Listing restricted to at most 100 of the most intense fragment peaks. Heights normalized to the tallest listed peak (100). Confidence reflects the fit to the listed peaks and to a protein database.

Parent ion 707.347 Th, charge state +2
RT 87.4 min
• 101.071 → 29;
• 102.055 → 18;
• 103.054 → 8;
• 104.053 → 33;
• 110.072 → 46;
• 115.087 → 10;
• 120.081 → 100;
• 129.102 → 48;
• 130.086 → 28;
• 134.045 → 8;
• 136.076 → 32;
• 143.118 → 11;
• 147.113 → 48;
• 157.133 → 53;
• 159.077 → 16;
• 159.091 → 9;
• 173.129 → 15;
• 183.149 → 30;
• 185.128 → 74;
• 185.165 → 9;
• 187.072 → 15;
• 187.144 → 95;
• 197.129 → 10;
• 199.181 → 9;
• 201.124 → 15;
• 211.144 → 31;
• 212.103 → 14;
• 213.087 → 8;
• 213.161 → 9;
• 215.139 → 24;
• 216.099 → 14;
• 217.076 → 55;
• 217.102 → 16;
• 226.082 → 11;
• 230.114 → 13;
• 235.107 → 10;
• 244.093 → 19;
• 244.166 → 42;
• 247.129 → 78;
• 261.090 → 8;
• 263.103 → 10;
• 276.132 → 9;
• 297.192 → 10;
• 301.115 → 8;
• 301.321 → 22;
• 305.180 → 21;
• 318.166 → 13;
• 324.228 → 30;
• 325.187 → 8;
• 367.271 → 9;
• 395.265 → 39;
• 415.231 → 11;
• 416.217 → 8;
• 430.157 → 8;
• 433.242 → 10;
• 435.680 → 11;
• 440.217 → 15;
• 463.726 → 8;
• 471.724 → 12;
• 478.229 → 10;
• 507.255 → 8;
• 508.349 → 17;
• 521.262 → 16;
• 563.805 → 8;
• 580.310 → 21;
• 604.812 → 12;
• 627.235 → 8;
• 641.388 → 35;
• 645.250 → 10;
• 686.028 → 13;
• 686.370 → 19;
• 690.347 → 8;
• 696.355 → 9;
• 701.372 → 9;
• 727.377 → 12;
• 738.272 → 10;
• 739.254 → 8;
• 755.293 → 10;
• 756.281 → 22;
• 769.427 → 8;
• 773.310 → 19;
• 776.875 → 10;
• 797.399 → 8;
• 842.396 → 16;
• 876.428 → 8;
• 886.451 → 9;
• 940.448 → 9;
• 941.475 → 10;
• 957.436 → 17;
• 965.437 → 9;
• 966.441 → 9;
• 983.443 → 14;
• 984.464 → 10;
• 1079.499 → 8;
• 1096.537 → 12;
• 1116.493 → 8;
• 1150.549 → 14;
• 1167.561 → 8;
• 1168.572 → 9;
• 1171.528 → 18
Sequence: GENENTQPLLALD - near certain, 99%
Molecular formula: C59H96N16O24
Calculated mass: 1412.6783 Da
Bond coverage: 9 of 12
From protein: Clavesin-1 (Clvs1, Q9D4C9)
Species: Mus musculus
Fragment ions: Imm-Q 101.071 | Imm-E 102.055 | y1 134.045 | a2 159.077 | b2 187.072 | y2 247.129 | b3 301.115 | y3 318.166 | b4 430.157 | b6-H2O 627.235 | y6 641.388 | b6 645.250 | b7-H2O 755.293 | b7-NH3 756.281 | b7 773.310 | b9-H2O 965.437 | b9-H2O isotope 966.441 | b9 983.443 | b10-NH3 1079.499 | b10 1096.537 | b11-NH3 1150.549 | b11 1167.561 | b11 isotope 1168.572

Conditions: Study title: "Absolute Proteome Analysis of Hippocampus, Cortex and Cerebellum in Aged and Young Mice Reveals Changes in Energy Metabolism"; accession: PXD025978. The sample was taken from Mus musculus. Conditions of this sample: strain: C57BL/10J; extract: SDS lysate, MED FASP LysC and trypsin digest. enzyme=trypsin. Instrument: Q Exactive HF (fragmentation by HCD).